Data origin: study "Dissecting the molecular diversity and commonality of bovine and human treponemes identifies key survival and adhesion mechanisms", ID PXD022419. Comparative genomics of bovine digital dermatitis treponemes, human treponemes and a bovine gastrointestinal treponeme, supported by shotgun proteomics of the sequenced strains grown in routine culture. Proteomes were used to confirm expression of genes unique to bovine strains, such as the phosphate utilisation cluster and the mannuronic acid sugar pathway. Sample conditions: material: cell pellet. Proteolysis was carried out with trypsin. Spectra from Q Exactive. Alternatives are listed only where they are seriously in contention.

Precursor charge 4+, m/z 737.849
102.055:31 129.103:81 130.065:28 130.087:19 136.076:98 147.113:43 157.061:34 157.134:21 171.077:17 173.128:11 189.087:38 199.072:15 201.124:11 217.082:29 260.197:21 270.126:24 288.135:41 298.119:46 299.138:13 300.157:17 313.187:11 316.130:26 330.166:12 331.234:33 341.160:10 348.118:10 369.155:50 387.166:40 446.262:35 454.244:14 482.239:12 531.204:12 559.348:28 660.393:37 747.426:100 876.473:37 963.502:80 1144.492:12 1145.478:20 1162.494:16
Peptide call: EWAIKDGDDDKYYDSALSESTLDALK 0.90
Modifications: none
Molecular formula: C129H194N30O49
Calculated mass: 2947.3611 Da
Intensity explained: 83%
Cleavages seen: 12 of 25
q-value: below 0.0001
Measured neutral mass: 2947.367 Da
Explained peaks: {"102.055": "a_1", "129.103": "y_1-H2O", "130.087": "y_1-NH3", "136.076": "imm. Y", "147.113": "y_1", "171.077": "internal ST-H2O", "173.128": "internal LS-CO", "189.087": "internal ST", "199.072": "internal SE-H2O", "201.124": "internal LS", "217.082": "internal SE", "260.197": "y_2", "288.135": "a_2", "298.119": "b_2-H2O", "300.157": "internal LDA", "316.130": "b_2", "330.166": "internal LSE", "331.234": "y_3", "369.155": "b_3-H2O", "387.166": "b_3", "446.262": "y_4", "482.239": "b_4-H2O", "559.348": "y_5", "660.393": "y_6", "747.426": "y_7", "876.473": "y_8", "963.502": "y_9", "1145.478": "b_10"}